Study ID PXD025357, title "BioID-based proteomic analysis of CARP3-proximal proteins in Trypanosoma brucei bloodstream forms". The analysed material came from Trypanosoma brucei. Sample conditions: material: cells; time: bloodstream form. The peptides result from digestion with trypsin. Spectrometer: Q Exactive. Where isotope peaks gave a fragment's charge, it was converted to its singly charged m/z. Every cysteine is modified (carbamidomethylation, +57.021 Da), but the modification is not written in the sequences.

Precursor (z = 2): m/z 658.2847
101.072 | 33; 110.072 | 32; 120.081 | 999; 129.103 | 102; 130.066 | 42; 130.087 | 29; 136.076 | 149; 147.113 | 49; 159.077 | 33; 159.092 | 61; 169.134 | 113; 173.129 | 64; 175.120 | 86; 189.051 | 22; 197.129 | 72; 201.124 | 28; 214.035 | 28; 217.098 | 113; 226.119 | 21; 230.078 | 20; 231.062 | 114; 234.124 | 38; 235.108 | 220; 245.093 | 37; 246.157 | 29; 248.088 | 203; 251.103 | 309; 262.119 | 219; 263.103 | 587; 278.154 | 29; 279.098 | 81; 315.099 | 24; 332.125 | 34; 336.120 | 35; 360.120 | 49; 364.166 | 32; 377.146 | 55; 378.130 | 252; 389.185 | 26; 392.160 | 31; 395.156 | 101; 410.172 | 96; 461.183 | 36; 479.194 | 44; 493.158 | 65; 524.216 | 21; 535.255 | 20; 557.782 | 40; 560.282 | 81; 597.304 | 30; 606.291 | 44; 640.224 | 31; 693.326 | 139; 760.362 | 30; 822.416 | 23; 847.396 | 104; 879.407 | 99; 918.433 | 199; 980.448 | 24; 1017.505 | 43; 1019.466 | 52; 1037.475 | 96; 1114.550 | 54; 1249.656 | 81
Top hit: DYGTWSAEQMK
Posterior probability: 0.99
Mods: none
Calculated mass: 1314.5551 Da
Cleavages seen: 8 of 10
Taxon: Trypanosoma brucei
Residues the ladder does not order: D1-Y2, E8-Q9
Peak assignments:
y1	147.113
y2	278.154
y4	535.255
y5	606.291
y6	693.326
y7	879.407
y8	980.448
y9	1037.475
b2	279.098
b3	336.120
y1-H2O	129.103
y1-NH3	130.087
y3-NH3	389.185
y9-H2O	1019.466
a2	251.103
imm(Q)	101.072
imm(Y)	136.076
imm(W)	159.092